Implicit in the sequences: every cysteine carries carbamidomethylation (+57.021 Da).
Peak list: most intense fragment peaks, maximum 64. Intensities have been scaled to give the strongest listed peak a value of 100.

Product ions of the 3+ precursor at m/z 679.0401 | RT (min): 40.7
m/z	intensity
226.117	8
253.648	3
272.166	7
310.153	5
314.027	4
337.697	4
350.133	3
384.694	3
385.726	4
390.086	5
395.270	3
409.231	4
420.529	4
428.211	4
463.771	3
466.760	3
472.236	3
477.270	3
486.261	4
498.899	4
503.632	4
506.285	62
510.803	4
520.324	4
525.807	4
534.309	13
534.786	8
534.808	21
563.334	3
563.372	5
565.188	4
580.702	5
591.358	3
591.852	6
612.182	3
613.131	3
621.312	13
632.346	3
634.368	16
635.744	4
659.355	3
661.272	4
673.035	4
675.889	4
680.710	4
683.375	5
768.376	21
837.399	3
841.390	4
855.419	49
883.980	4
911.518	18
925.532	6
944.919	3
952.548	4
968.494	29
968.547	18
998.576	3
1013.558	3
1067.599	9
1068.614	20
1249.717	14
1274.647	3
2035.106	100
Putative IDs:
1. AALTDKTPLGVISFDPHPR (very high, 99%)
Modifications: none; Formula: C92H147N25O27; Calculated monoisotopic mass: 2034.0898 Da; Backbone bonds with an ion: 9 of 18; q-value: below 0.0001; Species: Caulobacter vibrioides; Precursor neutral mass: 2034.098 Da; Order not fixed by the main ion series: A1-D5, K6-L9, H17-R19
Assignments: 253.65 y4++ | 350.13 internal SFD | 384.69 y6++ | 409.23 y3 | 428.21 y7++ | 472.24 b5 | 506.29 y4 | 534.31 b11++ | 621.31 y5 | 634.37 b13++ | 659.36 y12-NH3++ | 673.04 p-H2O+++ | 683.38 b7-H2O | 768.38 y6 | 837.40 y7-H2O | 855.42 y7 | 911.52 b9 | 968.49 y8 | 968.55 b10 | 1067.60 b11 | 1249.72 b13-H2O | 2035.11 p

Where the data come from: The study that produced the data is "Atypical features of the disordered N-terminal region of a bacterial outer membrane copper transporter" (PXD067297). Derived from Caulobacter vibrioides NA1000. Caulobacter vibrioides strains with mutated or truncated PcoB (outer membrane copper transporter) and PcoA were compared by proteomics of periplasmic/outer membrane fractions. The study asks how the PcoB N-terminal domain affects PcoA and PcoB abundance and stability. Experimental condition: strain: NA1000; medium: PYE. Enzyme: trypsin. The spectra were recorded on timsTOF Pro.